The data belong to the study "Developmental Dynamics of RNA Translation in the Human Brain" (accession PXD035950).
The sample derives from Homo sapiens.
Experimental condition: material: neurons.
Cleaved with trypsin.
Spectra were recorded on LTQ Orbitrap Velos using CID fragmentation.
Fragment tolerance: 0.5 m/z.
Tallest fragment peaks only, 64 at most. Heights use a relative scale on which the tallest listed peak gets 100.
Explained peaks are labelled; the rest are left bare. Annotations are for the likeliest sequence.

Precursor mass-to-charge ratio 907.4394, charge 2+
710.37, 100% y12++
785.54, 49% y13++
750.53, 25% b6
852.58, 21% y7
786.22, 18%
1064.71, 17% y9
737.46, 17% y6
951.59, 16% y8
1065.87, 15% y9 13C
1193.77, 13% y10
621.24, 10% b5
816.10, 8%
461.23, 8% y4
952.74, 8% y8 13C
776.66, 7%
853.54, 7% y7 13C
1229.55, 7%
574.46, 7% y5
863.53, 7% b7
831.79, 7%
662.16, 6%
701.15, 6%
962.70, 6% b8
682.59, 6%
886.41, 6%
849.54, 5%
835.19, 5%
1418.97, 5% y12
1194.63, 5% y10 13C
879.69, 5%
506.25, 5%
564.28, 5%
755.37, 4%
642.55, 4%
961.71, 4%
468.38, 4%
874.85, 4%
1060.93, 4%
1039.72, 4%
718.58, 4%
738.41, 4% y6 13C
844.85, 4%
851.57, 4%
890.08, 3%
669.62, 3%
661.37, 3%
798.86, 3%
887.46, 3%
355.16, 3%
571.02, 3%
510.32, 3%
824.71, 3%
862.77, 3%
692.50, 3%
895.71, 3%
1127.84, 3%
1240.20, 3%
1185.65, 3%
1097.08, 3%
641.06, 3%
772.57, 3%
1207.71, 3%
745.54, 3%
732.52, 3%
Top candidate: LMC(+47.98)PQEIVDYIADKK (90%)
Modifications: trioxidation on C3
Formula: C78H128N18O27S2
Theoretical neutral mass: 1812.8638 Da
Precursor mass error: +0.3 ppm
Explained intensity: 63%
Bonds covered: 9 of 14
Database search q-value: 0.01
Protein match: Acyl carrier protein, mitochondrial (NDUFAB1, O14561)
Protein's organism: Homo sapiens
Precursor neutral mass: 1812.864 Da